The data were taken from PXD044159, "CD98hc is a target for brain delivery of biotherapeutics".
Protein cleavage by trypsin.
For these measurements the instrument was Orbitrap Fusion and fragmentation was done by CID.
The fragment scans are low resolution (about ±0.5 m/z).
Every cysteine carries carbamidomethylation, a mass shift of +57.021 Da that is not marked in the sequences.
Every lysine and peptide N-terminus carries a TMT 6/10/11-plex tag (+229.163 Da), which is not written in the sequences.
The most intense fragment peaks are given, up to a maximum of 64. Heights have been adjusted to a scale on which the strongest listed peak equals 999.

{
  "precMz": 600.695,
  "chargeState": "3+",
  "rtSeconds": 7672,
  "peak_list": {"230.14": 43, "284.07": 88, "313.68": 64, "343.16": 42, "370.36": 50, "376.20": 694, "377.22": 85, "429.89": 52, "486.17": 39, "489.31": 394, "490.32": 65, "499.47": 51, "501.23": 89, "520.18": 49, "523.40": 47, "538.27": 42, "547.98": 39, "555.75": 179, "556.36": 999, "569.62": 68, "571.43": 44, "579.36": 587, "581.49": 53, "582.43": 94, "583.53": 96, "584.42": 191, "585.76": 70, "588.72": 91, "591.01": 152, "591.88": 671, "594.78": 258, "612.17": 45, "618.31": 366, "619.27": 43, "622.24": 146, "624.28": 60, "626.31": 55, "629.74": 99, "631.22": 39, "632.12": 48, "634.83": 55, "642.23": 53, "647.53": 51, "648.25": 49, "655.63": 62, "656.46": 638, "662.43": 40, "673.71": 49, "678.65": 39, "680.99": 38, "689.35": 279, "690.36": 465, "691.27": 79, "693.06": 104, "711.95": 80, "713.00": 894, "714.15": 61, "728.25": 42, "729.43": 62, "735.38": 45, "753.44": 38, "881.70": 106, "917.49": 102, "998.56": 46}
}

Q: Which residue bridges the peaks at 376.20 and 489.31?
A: Delta = 113.11; match: leucine or isoleucine (L/I) (residue mass 113.08).

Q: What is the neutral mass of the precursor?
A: 1799.063 Da = 3 × (m/z − 1.00728).

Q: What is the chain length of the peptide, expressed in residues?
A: Peptide length = 12 residues.

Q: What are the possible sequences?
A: LTM(ox)VPPNIAELK, probability 0.99

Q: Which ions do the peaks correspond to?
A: b11^2 = 713.00; y1 = 376.20; b9^2 = 591.88; b10^2 = 656.46; b4 = 690.36; y2 = 489.31; y3 = 618.31; y4 = 689.35; p-H2O^3 = 594.78; y8^2 = 555.75; y1 iso1 = 377.22; b4 iso1 = 691.27; y2 iso1 = 490.32; y11^2 = 729.43; b7 = 998.56; y3 iso1 = 619.27; b1 = 343.16

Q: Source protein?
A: Ras suppressor protein 1 (RSU1, Q15404), residues 52 to 63.

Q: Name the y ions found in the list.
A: y1, y2, y3, y4, y8 and y11.

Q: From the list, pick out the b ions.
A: b1, b4, b7, b9, b10 and b11.